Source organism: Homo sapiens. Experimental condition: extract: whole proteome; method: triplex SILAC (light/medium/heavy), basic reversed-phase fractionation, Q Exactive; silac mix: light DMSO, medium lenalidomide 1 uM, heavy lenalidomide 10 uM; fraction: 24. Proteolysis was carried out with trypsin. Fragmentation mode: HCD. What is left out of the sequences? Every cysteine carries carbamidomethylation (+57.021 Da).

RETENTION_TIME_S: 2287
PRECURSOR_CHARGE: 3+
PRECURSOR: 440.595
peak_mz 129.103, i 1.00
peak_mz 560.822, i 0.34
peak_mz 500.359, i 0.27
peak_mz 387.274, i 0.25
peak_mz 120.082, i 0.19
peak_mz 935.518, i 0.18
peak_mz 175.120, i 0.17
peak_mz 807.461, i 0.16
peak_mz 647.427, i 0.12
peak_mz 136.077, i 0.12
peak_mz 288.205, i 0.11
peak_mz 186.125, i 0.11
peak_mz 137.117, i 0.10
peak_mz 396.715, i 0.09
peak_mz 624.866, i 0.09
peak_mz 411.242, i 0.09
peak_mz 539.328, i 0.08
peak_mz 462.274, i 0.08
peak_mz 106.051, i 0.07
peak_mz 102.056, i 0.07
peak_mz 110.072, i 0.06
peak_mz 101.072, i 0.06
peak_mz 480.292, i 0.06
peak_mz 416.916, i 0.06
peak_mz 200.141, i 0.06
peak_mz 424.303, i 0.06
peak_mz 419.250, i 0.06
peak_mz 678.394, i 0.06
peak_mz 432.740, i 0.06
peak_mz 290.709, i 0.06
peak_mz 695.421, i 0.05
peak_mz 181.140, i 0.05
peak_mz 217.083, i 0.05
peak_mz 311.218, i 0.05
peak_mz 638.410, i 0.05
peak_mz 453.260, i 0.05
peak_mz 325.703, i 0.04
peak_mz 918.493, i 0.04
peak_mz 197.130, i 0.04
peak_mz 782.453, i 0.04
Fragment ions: 101.07 is imm Q; 120.08 is imm F; 175.12 is y(1); 186.13 is KG internal; 200.14 is b(2); 288.21 is y(2); 387.27 is y(3); 416.92 is y(10) 3+; 500.36 is y(4); 560.82 is y(9) 2+; 624.87 is y(10) 2+; 647.43 is y(5); 807.46 is y(6); 918.49 is y(7)-NH3; 935.52 is y(7)
Best match: AKGKQCFLVLR (99%)
Mods: only the fixed ones
Molecular formula: C59H102N18O14S
Monoisotopic mass: 1318.7544 Da
Explained intensity: 47%
Cleavages seen: 9 of 10
Protein: Aspartate--tRNA ligase, cytoplasmic (DARS1, P14868)
Residues: 71-81
Organism: Homo sapiens
Precursor neutral mass: 1318.763 Da
Stretches of unproven order: G3-K4